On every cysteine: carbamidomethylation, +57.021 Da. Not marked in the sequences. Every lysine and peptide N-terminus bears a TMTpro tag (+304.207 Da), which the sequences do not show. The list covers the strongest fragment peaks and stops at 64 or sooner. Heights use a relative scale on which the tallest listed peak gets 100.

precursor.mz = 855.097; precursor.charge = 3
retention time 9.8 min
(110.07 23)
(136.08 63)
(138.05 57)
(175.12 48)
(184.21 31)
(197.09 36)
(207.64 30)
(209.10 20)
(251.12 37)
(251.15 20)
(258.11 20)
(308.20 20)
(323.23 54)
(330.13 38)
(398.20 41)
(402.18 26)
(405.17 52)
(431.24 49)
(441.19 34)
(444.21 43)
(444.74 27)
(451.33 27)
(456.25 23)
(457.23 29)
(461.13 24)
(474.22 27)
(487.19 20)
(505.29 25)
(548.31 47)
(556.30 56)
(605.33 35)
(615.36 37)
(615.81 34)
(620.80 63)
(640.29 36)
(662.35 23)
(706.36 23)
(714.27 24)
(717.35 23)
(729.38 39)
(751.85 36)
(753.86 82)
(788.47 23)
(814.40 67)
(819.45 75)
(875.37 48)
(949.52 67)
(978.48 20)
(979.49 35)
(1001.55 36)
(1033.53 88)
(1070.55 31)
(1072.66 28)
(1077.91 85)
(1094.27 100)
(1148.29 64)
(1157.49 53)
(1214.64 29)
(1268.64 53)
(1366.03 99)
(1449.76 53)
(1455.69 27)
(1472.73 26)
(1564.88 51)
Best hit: QDGTLCLQEPGVFPQEVADR (confidence 0.90)
Mods: only the fixed ones
Theoretical neutral mass: 2562.2709 Da
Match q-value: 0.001
Protein: Protein zyg-11 homolog B (ZYG11B, Q9C0D3)
Location: 38-57
Precursor neutral mass: 2562.269 Da
Order not fixed by the main ion series: Q1-D2, L7-E9, P10-F13, Q15-D19
What each peak is: b5 at 819.45; y7 at 814.40; y1 at 175.12; b2 at 548.31; b6 at 979.49; b3 at 605.33; y11 at 1214.64; y6 at 717.35; b4 at 706.36

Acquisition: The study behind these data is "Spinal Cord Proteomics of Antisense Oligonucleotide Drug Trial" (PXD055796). The sample is from Homo sapiens. Experimental condition: run type: fraction series; material: spinal cord tissue; extract: high-pH reversed-phase peptide fraction; fraction: 54. Proteins were subjected to digestion with trypsin. For these measurements the instrument was Orbitrap Astral and fragmentation was done by HCD.